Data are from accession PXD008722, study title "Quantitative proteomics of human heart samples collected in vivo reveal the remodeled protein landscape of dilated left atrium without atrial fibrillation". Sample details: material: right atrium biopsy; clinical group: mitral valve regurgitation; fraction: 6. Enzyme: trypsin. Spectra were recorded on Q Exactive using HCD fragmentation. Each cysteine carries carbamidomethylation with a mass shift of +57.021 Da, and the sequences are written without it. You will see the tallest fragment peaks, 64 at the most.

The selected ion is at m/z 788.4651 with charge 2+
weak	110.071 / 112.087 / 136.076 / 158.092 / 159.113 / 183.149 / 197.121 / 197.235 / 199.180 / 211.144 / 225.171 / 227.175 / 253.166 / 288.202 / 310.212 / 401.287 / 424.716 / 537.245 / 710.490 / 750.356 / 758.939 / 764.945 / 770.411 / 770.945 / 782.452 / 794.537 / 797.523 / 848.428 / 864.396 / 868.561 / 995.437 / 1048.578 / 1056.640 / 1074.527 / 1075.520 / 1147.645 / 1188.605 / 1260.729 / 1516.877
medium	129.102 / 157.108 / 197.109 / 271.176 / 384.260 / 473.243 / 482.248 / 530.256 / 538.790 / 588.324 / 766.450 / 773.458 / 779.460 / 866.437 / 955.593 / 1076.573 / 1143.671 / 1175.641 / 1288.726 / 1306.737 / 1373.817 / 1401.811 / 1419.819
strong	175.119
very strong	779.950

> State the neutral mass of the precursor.
Applying (m/z − 1.00728) × 2 yields 1574.916 Da.

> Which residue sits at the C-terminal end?
Arginine (R).

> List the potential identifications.
RLYSTSASPLVLLR
Reliability: 99%

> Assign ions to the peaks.
112.087 = immonium R-NH3, 136.076 = immonium Y, 157.108 = y1-H2O+, 158.092 = y1-NH3+, 175.119 = y1+, 183.149 = int(PL-CO), 199.180 = int(LL-CO), 211.144 = int(PL), 227.175 = int(LL), 253.166 = b2-NH3+, 271.176 = y2-NH3+, 288.202 = y2+, 310.212 = int(PLV), 384.260 = y3-NH3+, 401.287 = y3+, 424.716 = b8-H2O++, 473.243 = b9-H2O++, 482.248 = b9++, 538.790 = b10++, 588.324 = b11++, 710.490 = y6+, 779.460 = precursor-H2O++, 779.950 = precursor-NH3++, 797.523 = y7+, 848.428 = b8-H2O+, 866.437 = b8+, 868.561 = y8+, 955.593 = y9+, 1048.578 = a10+, 1056.640 = y10+, 1076.573 = b10+, 1143.671 = y11+, 1147.645 = a11+, 1175.641 = b11+, 1260.729 = a12+, 1288.726 = b12+, 1306.737 = y12+, 1373.817 = a13+, 1401.811 = b13+, 1419.819 = y13+

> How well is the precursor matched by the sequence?
The calculated m/z is 788.4645, so the error is +0.8 ppm.

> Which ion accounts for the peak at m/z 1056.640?
Ion y10+ is the peak at m/z 1056.640: the last 10 residues (TSASPLVLLR), charge 1+.

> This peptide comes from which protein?
Ubiquinone biosynthesis monooxygenase COQ6, mitochondrial (COQ6, Q9Y2Z9), residues 432 to 445.

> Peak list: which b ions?
b8, b9, b10, b11, b12 and b13.